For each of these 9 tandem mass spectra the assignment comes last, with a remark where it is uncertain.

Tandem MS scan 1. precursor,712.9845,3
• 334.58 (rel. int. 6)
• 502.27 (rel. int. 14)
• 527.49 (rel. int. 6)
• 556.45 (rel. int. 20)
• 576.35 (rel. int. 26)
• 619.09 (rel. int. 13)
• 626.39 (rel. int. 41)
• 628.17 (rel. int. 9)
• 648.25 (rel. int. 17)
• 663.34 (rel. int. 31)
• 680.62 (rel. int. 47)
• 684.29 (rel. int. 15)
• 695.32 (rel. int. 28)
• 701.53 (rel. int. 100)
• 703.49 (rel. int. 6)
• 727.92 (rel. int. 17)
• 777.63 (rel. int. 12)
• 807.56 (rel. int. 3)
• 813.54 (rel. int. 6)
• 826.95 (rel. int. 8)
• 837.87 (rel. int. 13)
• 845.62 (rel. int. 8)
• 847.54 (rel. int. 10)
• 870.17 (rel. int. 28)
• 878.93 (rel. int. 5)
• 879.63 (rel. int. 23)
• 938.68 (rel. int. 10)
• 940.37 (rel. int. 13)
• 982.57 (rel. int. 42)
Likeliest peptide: ENHSSEGTKESSSNSLSNSR
Match confidence: 90%
Mods: none; Calculated monoisotopic mass: 2135.9315 Da; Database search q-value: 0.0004; Organism: Homo sapiens
Marked peaks:
m/z 576.35: y5+
m/z 663.34: y6+
m/z 777.63: y7+
m/z 648.25: y12++
m/z 878.93: y17++
m/z 684.29: b6+
m/z 680.62: b13++
m/z 837.87: b16++
m/z 847.54: y8-NH3+
m/z 870.17: y17-H2O++
m/z 938.68: b18++ or y18-H2O++

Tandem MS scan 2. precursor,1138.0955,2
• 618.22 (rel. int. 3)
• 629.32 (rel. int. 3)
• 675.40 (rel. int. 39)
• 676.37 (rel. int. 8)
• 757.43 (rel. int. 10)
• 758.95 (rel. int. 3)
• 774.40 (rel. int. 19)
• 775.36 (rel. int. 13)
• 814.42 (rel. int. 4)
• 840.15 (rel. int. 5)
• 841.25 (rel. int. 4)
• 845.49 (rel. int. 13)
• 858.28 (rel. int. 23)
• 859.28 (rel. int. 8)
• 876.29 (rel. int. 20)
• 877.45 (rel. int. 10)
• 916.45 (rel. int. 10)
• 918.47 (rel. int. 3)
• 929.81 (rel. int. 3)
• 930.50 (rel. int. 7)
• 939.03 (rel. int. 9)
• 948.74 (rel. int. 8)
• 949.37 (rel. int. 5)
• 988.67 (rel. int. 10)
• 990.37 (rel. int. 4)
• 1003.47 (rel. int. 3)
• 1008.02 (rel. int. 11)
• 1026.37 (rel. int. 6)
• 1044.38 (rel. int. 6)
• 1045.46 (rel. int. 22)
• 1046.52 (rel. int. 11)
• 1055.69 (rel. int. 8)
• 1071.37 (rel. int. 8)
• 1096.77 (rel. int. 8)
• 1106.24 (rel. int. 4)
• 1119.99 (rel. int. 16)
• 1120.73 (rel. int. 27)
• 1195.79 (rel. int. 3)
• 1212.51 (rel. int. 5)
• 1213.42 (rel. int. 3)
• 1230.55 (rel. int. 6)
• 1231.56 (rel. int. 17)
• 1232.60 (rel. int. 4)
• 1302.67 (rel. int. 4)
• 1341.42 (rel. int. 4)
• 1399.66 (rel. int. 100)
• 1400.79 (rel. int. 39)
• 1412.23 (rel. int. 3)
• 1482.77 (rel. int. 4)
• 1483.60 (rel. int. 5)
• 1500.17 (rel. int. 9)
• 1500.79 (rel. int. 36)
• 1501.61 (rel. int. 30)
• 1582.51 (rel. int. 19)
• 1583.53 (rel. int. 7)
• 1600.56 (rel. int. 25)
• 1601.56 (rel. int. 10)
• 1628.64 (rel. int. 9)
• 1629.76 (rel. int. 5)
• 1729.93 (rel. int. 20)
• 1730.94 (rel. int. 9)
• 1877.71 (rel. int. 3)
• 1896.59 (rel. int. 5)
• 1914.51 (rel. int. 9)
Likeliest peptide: [+42.0106]-ADIVMTQTPSSVSAAVGGTVTIK
Match confidence: 90%
Mods: acetylation on the N-terminus; Calculated monoisotopic mass: 2274.1777 Da; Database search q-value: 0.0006
Marked peaks:
m/z 618.22: y6+
m/z 675.40: y7+
m/z 774.40: y8+
m/z 845.49: y9+
m/z 916.45: y10+
m/z 1003.47: y11+
m/z 757.43: y8-NH3+
m/z 1341.42: b13-H2O+
m/z 1483.60: b15-H2O+
m/z 676.37: y7+ isotope
m/z 775.36: y8+ isotope

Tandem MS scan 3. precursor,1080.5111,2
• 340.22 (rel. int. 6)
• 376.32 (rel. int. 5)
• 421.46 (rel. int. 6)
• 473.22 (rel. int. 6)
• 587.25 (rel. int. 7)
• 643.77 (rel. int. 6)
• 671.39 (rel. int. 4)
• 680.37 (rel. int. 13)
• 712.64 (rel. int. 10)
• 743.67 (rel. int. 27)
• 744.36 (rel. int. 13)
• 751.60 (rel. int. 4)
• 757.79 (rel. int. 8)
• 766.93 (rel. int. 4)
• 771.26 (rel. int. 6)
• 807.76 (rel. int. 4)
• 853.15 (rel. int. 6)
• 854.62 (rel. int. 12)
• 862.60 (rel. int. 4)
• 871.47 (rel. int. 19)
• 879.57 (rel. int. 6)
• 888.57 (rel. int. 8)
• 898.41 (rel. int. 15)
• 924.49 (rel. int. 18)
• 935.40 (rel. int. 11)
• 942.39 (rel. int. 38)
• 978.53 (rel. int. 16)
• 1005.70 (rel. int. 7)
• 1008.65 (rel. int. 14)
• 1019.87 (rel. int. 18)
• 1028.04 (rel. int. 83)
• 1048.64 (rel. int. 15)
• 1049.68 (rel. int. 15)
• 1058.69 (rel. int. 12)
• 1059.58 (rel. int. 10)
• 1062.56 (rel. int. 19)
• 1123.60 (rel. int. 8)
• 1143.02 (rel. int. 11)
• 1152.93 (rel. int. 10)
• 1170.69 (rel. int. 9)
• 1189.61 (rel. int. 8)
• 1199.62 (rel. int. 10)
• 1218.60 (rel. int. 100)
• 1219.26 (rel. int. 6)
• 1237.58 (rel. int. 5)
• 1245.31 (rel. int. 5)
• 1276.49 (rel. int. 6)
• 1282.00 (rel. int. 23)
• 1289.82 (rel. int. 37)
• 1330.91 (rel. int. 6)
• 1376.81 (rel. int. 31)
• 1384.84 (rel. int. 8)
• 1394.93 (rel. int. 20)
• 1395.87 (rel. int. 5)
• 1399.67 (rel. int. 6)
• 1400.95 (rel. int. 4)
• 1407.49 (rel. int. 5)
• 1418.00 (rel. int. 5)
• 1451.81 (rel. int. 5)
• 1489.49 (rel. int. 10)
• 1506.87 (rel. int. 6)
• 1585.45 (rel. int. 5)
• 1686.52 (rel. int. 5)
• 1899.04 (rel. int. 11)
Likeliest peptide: GPSENGELSAPLELGSM[+15.9949]VNGVS
Match confidence: 90%
Mods: oxidation on M17; Calculated monoisotopic mass: 2159.0052 Da; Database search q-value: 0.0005; Organism: Homo sapiens
Marked peaks:
m/z 376.32: y4+
m/z 879.57: y9+
m/z 1008.65: y10+
m/z 1218.60: y12+
m/z 1289.82: y13+
m/z 1376.81: y14+
m/z 671.39: b7+
m/z 871.47: b9+
m/z 942.39: b10+
m/z 1152.93: b12+
m/z 1394.93: b14+
m/z 1451.81: b15+
m/z 1899.04: b19+
m/z 862.60: y9-NH3+
m/z 854.62: b9-NH3+
m/z 924.49: b10-H2O+
m/z 1395.87: b14+ isotope

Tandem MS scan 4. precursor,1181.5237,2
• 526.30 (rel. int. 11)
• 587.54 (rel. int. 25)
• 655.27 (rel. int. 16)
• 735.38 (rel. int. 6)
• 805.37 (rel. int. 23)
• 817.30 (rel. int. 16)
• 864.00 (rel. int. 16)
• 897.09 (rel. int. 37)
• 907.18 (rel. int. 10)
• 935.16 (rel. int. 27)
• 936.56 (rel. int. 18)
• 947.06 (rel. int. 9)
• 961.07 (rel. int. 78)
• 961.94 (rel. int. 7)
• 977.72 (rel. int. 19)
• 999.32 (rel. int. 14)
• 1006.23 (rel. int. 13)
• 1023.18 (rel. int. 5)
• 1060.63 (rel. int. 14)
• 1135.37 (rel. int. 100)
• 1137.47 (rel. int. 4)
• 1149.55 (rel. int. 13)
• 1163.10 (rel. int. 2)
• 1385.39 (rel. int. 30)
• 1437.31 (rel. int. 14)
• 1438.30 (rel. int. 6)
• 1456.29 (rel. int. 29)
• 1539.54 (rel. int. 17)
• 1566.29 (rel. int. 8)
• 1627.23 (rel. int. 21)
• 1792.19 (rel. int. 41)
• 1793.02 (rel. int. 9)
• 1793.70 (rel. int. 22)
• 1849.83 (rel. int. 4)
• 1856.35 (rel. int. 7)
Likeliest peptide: [-17.0265]-QQDSQPEEVM[+15.9949]DVLEM[+15.9949]VENVK
Match confidence: 90%
Mods: cyclisation to pyroglutamate on the N-terminus, oxidation on M10 and oxidation on M15; Calculated monoisotopic mass: 2361.0352 Da; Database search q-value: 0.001; Organism: Homo sapiens
Marked peaks:
m/z 735.38: y6+
m/z 864.00: y7+
m/z 1437.31: y12+
m/z 1566.29: y13+
m/z 961.07: y16++
m/z 1385.39: b12+
m/z 1627.23: b14+
m/z 907.18: b8-H2O+
m/z 1006.23: b9-H2O+
m/z 1856.35: b16-NH3+
m/z 897.09: y15++ or a8+
m/z 1438.30: y12+ isotope

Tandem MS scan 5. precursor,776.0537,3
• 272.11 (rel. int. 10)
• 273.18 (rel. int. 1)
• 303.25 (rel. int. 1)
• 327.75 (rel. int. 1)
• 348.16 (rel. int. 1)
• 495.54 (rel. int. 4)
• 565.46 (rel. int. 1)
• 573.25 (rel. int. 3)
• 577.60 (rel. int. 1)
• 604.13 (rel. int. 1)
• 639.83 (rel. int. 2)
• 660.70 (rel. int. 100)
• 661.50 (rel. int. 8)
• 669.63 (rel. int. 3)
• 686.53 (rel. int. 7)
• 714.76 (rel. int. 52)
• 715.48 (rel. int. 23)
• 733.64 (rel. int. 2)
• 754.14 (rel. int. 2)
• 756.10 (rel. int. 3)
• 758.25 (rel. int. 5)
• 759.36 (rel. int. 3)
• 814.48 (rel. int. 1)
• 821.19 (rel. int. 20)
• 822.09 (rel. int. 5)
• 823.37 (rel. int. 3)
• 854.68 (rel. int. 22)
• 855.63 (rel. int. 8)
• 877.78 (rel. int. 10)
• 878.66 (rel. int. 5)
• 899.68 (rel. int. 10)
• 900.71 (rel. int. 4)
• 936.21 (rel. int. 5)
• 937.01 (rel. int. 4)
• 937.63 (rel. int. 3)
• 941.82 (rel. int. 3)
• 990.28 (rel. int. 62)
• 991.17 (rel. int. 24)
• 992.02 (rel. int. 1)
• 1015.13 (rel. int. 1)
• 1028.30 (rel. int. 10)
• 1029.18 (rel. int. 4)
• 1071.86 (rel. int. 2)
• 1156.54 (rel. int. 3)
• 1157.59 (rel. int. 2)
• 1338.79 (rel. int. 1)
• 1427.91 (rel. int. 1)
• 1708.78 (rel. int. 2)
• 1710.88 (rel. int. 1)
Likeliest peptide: ALYPGALGRPPPM[+15.9949]PPM[+15.9949]NFDPR
Match confidence: 90%
Mods: oxidation on M13 and oxidation on M16; Calculated monoisotopic mass: 2325.1398 Da; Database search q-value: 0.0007; Organism: Homo sapiens
Marked peaks:
m/z 272.11: y2+
m/z 495.54: y8++
m/z 821.19: y14++
m/z 877.78: y15++
m/z 941.82: y17++
m/z 990.28: y18++
m/z 1071.86: y19++
m/z 573.25: b6+
m/z 686.53: b7+
m/z 899.68: b9+
m/z 669.63: b13++
m/z 1028.30: b19++
m/z 715.48: a8+
m/z 660.70: y18+++ or b13-H2O++
m/z 714.76: y12++ or y19+++
m/z 900.71: b9+ isotope

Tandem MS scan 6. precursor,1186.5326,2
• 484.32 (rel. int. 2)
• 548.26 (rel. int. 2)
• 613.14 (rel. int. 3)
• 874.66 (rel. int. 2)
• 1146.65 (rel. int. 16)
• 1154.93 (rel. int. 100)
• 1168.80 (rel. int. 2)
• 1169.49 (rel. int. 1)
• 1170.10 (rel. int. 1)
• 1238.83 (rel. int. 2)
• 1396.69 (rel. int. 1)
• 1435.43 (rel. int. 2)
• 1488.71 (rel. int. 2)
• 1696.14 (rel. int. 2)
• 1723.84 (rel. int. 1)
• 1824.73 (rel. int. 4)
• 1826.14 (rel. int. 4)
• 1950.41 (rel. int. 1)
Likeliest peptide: RM[+15.9949]EDEGGFPVPQENGQPESPR
Match confidence: 60%
Other possibilities: another sequence or form, 40%
Marked peaks:
m/z 1238.83: y11+
m/z 1696.14: y16+
m/z 1824.73: y17+
m/z 548.26: b4+
m/z 1488.71: b13+

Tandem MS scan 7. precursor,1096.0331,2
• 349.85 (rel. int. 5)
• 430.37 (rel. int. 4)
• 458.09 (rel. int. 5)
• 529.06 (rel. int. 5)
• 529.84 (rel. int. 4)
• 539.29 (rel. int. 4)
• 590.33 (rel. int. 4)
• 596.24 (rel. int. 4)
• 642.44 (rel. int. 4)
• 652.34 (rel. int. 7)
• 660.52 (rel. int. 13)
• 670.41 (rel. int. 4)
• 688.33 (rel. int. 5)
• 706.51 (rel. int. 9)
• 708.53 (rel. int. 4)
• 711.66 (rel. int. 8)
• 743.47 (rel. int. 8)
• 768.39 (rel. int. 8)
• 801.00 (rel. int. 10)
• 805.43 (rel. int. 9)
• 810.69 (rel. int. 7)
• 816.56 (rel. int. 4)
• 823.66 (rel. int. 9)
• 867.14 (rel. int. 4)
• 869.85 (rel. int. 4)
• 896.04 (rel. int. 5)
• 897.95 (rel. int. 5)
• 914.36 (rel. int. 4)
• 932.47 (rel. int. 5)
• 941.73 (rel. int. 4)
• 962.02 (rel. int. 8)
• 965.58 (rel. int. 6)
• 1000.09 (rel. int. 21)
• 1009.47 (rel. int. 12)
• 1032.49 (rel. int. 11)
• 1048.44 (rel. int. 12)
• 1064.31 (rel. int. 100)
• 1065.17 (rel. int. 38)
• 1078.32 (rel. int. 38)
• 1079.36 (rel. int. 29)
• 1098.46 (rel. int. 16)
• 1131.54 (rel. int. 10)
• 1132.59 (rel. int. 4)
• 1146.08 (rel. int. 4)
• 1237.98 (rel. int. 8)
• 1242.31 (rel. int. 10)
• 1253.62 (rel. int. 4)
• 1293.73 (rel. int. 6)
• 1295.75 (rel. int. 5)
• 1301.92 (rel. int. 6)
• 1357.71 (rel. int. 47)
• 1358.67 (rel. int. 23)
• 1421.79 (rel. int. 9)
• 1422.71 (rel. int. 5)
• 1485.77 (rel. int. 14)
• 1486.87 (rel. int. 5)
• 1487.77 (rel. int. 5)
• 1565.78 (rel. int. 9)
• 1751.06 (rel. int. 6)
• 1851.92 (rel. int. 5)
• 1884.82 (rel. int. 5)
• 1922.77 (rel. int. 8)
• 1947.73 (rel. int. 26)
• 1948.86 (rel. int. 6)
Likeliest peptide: SSPYGTLKPEEM[+15.9949]SGPGLAEPK
Match confidence: 90%
Mods: oxidation on M12; Calculated monoisotopic mass: 2190.0515 Da; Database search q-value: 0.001; Organism: Homo sapiens
Marked peaks:
m/z 711.66: y7+
m/z 768.39: y8+
m/z 1131.54: y11+
m/z 1357.71: y13+
m/z 1485.77: y14+
m/z 743.47: y14++
m/z 1009.47: y19++
m/z 706.51: b7+
m/z 1947.73: b19+
m/z 539.29: y5-H2O+
m/z 596.24: y6-H2O+
m/z 670.41: y13-H2O++
m/z 1000.09: y19-H2O++
m/z 688.33: b7-H2O+
m/z 816.56: b8-H2O+
m/z 914.36: b9-NH3+
m/z 1032.49: a10+
m/z 1132.59: y11+ isotope
m/z 1358.67: y13+ isotope
m/z 1486.87: y14+ isotope
m/z 1948.86: b19+ isotope

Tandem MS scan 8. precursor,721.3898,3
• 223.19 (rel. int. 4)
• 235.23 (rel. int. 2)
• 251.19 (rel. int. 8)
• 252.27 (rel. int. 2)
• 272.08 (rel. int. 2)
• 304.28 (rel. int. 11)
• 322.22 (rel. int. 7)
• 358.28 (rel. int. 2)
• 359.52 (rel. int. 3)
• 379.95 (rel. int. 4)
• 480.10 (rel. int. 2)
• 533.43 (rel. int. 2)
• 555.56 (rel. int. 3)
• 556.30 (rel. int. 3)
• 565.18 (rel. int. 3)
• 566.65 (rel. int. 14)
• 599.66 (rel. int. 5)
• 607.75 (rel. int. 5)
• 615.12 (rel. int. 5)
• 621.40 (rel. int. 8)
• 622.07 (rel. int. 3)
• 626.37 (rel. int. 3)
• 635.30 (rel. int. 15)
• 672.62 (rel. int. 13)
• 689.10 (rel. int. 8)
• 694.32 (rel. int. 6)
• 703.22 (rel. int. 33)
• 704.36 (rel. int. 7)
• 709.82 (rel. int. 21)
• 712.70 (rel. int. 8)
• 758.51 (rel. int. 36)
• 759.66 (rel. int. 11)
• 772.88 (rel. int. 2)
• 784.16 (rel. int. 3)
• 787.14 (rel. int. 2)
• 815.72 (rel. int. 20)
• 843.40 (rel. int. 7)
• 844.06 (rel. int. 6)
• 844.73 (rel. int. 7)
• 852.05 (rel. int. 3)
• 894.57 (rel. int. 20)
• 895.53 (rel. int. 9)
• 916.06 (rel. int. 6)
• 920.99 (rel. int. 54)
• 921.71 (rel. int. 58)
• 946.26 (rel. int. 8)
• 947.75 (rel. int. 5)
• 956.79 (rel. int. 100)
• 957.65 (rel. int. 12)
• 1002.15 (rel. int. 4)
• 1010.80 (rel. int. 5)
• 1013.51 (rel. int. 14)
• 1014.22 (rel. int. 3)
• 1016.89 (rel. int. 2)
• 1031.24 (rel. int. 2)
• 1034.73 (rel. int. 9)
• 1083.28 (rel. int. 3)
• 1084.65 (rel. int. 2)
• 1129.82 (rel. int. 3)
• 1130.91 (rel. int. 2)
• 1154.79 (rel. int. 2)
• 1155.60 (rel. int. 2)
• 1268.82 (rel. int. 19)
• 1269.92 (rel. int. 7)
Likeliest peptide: HLAPNPTYPHLYPPYLIR
Match confidence: 90%
Mods: none; Calculated monoisotopic mass: 2161.1473 Da; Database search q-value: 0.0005; Organism: Homo sapiens
Marked peaks:
m/z 758.51: y6+
m/z 379.95: y6++
m/z 1034.73: y8+
m/z 1268.82: y10+
m/z 635.30: y10++
m/z 815.72: y13++
m/z 920.99: y15++
m/z 956.79: y16++
m/z 1013.51: y17++
m/z 251.19: b2+
m/z 322.22: b3+
m/z 533.43: b5+
m/z 894.57: b8+
m/z 621.40: b11++
m/z 703.22: b12++
m/z 304.28: b3-H2O+
m/z 223.19: a2+
m/z 759.66: y6+ isotope
m/z 895.53: b8+ isotope
m/z 1269.92: y10+ isotope

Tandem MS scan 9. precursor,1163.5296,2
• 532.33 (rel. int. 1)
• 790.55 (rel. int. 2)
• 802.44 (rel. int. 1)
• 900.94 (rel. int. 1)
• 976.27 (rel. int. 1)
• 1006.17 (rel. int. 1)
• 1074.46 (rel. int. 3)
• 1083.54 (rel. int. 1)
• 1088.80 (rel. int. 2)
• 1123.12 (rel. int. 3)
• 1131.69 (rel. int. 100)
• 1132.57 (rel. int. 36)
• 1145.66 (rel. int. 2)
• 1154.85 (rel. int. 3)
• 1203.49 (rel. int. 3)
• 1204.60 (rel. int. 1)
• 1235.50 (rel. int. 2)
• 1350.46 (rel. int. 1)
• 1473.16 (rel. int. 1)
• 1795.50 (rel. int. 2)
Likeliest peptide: VAQYVVREEEM[+15.9949]GEEEEVER
Match confidence: 90%
Mods: oxidation on M11; Calculated monoisotopic mass: 2325.0431 Da; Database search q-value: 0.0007; Organism: Homo sapiens
Marked peaks:
m/z 976.27: y8+
m/z 1123.12: y9+
m/z 1074.46: b9+
m/z 1203.49: b10+
m/z 1350.46: b11+
m/z 1204.60: b10+ isotope

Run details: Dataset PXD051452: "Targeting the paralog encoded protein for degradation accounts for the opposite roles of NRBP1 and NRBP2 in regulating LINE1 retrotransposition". The sample analysed here came from Homo sapiens. CHAPS lysis, anti-NRBP1/2 or IgG immunoprecipitation on Protein G Dynabeads, 4–12% Bis-Tris gel, in-gel trypsin digestion; nanoLC C18 on LTQ Orbitrap XL (TOP5) or Orbitrap Elite (TOP25), data-dependent acquisition. Digest: trypsin. Fragments were measured at unit resolution, so match them within 0.5 m/z.